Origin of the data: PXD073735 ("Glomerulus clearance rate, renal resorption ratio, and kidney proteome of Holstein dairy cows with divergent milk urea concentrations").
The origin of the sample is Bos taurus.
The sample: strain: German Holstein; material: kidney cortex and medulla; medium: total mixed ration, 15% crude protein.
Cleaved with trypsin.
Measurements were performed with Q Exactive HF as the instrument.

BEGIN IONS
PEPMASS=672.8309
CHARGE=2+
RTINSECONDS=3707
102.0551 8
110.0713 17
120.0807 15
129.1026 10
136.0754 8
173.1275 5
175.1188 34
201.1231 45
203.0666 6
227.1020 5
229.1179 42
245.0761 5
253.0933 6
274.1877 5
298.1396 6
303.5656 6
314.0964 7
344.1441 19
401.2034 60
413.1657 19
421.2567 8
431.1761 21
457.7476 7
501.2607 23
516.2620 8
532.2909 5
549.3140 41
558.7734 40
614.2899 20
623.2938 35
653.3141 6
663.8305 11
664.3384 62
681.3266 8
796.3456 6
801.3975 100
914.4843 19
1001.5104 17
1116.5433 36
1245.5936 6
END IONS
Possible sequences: {"VEDSIHDQFVR": 0.99}
PTMs: none | Elemental formula: C58H89N17O20 | Monoisotopic mass: 1343.6470 Da | Backbone bonds with an ion: 10 of 10 | Taxon: Bos taurus | Neutral mass: 1343.647 Da | Cleavage: one end was not made by the enzyme
Peak identities: 175.12 y1; 274.19 y2; 421.26 y3; 549.31 y4; 664.34 y5; 801.40 y6; 401.20 y6²⁺; 914.48 y7; 457.75 y7²⁺; 1001.51 y8; 501.26 y8²⁺; 1116.54 y9; 558.77 y9²⁺; 1245.59 y10; 623.29 y10²⁺; 229.12 b2; 344.14 b3; 431.18 b4; 681.33 b6; 796.35 b7; 532.29 y4-NH3; 614.29 y10-H2O²⁺; 413.17 b4-H2O; 201.12 a2; 663.83 precursor-H2O²⁺; 203.07 internal-DS; 245.08 internal-ED; 253.09 internal-HD; 102.06 immonium E; 110.07 immonium H; 120.08 immonium F